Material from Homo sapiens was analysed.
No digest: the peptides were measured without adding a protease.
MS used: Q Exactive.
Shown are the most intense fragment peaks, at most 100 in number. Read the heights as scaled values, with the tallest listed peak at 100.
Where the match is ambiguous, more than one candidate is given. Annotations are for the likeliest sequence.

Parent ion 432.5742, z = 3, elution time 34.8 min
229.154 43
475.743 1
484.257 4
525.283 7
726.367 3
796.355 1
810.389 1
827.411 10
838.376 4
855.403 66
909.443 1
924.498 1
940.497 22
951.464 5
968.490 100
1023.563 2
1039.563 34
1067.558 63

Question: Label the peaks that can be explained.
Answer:
m/z 229.154: y(2)
m/z 525.283: b(4)
m/z 726.367: b(6)
m/z 855.403: b(7)
m/z 968.490: b(8)
m/z 1067.558: b(9)
m/z 838.376: b(7)-NH3
m/z 951.464: b(8)-NH3
m/z 475.743: b(8)-H2O++
m/z 827.411: a(7)
m/z 940.497: a(8)
m/z 1039.563: a(9)

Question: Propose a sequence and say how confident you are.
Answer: RPRDSNELVPL - 0.99

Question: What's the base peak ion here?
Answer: At m/z 968.490: b(8), corresponding to the first 8 residues (RPRDSNEL), charge 1+.